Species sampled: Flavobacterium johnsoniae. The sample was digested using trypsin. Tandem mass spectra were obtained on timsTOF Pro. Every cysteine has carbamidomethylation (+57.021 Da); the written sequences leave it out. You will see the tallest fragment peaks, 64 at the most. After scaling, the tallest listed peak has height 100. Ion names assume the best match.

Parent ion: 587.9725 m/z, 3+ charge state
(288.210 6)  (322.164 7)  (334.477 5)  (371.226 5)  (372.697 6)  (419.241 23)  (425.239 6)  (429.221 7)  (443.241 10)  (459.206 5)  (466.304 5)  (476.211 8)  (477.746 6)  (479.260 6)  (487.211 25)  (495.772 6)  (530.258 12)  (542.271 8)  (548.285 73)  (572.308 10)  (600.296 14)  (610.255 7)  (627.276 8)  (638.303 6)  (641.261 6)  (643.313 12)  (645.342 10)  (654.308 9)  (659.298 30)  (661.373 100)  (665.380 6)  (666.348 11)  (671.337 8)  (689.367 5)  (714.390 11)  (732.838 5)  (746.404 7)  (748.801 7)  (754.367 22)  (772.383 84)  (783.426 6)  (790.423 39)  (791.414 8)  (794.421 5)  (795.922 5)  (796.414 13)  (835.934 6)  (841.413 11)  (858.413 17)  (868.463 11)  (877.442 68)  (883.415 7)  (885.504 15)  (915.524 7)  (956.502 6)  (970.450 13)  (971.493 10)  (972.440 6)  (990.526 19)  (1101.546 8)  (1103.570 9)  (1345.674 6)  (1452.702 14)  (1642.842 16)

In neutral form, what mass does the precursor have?
1760.896 Da, calculated as (m/z − 1.00728) × 3.

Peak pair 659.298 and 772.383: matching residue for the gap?
A residue mass of 113.084, that of leucine or isoleucine (L/I), matches the observed gap of 113.085.

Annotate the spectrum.
y3 at 419.241; y4 at 548.285; y5 at 661.373; y6 at 790.423; y7 at 877.442; y8 at 990.526; y8^2 at 495.772; b5 at 530.258; b6 at 659.298; b7 at 772.383; b8^2 at 443.241; b10 at 1101.546; y14-H2O at 1642.842; b7-H2O at 754.367; b9-H2O^2 at 477.746; b10-H2O^2 at 542.271; internal KEI at 371.226; internal SELE at 459.206

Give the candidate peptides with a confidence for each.
  TADNKEILSELEMIR | 99%

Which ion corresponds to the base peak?
The peak at m/z 661.373 is assigned to y5, which represents the last 5 residues (LEMIR), charge 1+.